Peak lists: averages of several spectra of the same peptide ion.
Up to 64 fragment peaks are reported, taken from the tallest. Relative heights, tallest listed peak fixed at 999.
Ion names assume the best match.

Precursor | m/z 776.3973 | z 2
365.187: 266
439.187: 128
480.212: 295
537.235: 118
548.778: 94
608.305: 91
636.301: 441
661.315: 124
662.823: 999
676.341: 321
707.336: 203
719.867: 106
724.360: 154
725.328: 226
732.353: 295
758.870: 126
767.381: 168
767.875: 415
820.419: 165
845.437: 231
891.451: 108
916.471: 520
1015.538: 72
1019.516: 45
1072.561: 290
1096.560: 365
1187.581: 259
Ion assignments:
661.315: y5
732.353: y6 +A
845.437: y7 +L
916.471: y8 +A
1015.538: y9 +V
1072.561: y10 +G
1187.581: y11 +D
662.823: y12++ +H
365.187: b3 +NLH
480.212: b4 +D
537.235: b5 +G
636.301: b6 +V
707.336: b7 +A
820.419: b8 +L
891.451: b9 +A
1019.516: b10 +Q
608.305: a6
767.381: parent-H2O++
767.875: parent-NH3++
First choice: NLHDGVALAQETQR, 0.99
PTMs: none; Formula: C64H106N22O23; Theoretical neutral mass: 1550.7801 Da; Residues the ladder does not order: N1-L2, E11-R14

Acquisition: Species sampled: Zea mays. The peptide ions were fragmented by CID.